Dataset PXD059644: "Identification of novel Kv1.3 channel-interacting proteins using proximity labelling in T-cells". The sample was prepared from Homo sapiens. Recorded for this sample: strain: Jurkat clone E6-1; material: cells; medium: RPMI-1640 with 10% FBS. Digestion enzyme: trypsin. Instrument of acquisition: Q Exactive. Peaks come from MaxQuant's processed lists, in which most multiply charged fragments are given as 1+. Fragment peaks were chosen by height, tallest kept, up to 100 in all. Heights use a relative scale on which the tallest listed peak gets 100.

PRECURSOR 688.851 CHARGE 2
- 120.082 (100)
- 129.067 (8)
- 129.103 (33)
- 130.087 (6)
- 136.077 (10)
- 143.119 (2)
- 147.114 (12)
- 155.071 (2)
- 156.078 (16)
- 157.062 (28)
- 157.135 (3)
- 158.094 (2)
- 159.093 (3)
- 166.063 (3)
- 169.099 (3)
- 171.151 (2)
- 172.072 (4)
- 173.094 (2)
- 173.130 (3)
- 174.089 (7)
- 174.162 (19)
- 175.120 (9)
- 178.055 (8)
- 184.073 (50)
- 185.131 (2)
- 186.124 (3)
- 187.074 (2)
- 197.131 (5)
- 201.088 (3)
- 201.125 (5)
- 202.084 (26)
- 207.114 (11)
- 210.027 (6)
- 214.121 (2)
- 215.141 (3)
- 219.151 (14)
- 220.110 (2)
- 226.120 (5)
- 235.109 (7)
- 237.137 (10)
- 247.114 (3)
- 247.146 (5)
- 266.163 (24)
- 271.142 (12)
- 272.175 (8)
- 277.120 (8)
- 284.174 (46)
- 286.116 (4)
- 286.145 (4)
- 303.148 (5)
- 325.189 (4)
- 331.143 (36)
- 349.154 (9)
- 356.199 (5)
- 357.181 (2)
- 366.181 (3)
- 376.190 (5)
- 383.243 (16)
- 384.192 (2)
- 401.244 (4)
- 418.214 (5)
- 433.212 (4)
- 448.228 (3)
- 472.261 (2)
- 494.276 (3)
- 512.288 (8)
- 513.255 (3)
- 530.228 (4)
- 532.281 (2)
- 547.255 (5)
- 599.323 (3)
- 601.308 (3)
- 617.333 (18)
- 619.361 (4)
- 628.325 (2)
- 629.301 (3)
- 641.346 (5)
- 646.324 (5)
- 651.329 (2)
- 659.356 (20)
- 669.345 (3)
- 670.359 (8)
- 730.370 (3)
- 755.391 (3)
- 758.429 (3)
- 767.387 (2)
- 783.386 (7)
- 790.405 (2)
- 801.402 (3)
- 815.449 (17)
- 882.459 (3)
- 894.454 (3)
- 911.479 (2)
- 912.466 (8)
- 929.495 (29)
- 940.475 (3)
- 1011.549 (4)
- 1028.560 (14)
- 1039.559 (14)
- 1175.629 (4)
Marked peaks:
F immonium: 120.082
b2-H2O: 184.073
y2: 284.174
b3-H2O: 331.143
y1-H2O: 129.103
y8: 929.495
b2: 202.084
y2-H2O: 266.163
y5: 659.356
y7: 815.449
y3: 383.243
y9: 1028.560
int FV-CO: 219.151
int VNG: 271.142
y1: 147.114
int SF-CO: 207.114
int VH: 237.137
b3: 349.154
y4: 512.288
y8-NH3: 912.466
int FE: 277.120
a2: 174.089
int SF: 235.109
y1-NH3: 130.087
int VFE: 376.190
y5-H2O: 641.346
int FVNG: 418.214
int FV: 247.146
int GVFE: 433.212
y10: 1175.629
int NG: 172.072
b4: 448.228
int EVH: 366.181
int VN-CO: 186.124
y4-H2O: 494.276
y6: 758.429
int VN: 214.121
y8-H2O: 911.479
Possible identities:
#1 [Carbamidomethyl]-GSFVNGVFEVHK - 70%
Observed mass: 1375.687 Da